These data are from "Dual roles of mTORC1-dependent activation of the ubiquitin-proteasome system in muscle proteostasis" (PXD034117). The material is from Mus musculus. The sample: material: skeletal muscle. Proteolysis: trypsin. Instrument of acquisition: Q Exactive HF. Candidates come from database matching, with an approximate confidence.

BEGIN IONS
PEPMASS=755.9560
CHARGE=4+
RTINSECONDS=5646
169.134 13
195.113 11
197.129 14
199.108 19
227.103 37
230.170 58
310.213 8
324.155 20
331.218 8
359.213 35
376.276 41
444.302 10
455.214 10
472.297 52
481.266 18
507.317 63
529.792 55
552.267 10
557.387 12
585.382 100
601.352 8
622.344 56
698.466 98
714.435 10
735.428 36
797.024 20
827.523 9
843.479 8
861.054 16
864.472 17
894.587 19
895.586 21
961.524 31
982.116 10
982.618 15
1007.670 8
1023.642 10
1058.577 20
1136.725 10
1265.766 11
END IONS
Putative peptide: (tmt)-ELLLPVLIK(tmt)DQLEPPEIDMK(tmt)
Est. probability: 0.99
Chemical formula: C131[13C]12H241N26[15N]3O38S
Theoretical neutral mass: 3019.7852 Da
Mass error: +3.2 ppm
Share of listed intensity explained: 95%
Backbone bonds with an ion: 15 of 19
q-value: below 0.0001
Protein: Titin (Ttn, A2ASS6)
Residues: 28249-28268
Observed mass: 3019.795 Da
Stretches of unproven order: P5-V6, I8-D10, L12-E13
Annotation: internal-PV-CO (169.134); internal-PP (195.113); internal-PV (197.129); internal-EP-CO (199.108); internal-EP (227.103); tag ion (230.170); internal-LPV (310.213); internal-EPP (324.155); a1 (331.218); b1 (359.213); y1 (376.276); a2 (444.302); internal-PEID (455.214); b2 (472.297); y6^2 (481.266); y2 (507.317); y7^2 (529.792); internal-PPEID (552.267); a3 (557.387); b3 (585.382); internal-K(tmt)DQ (601.352); y3 (622.344); b4 (698.466); internal-IK(tmt)DQ (714.435); y4 (735.428); b10^2 (797.024); b11^2 (861.054); y5 (864.472); b6 (894.587); internal-PVLIK(tmt)D (895.586); y6 (961.524); b13^2 (982.116); b13^2 M+1 (982.618); b7 (1007.670); y7 (1058.577)